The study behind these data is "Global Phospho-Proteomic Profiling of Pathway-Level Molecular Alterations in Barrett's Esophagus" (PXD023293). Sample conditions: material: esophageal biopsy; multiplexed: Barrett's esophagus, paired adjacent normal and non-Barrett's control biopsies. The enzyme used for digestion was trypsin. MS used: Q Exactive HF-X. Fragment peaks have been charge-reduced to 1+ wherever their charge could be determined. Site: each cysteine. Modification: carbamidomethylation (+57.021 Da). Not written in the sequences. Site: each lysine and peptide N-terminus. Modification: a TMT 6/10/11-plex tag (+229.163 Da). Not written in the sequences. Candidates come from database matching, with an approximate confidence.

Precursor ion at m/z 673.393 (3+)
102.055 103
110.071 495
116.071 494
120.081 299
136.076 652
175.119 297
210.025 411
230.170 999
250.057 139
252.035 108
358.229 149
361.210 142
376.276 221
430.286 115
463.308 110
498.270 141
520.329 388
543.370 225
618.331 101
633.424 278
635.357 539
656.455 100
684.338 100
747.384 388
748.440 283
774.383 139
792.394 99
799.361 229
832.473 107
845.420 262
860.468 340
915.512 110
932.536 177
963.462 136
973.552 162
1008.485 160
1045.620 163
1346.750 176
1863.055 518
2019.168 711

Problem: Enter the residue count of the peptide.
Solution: Residues: 15.

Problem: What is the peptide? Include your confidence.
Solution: NTSTGGLLLPSDTKR - 99%

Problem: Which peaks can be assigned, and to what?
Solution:
- cleaved tag, 230.170
- b6, 747.384
- b7, 860.468
- y1, 175.119
- y3, 633.424
- y6, 932.536
- y7, 1045.620
- b8, 973.552
- y6-NH3, 915.512
- a7, 832.473

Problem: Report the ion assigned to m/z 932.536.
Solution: m/z 932.536 is due to y6, that is, the last 6 residues (PSDTKR), charge 1+.

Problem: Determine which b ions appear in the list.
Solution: b6, b7 and b8.

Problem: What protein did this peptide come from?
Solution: X-ray repair cross-complementing protein 6 (XRCC6, P12956), residues 304 to 318.

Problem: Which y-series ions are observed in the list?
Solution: y1, y3, y6 and y7.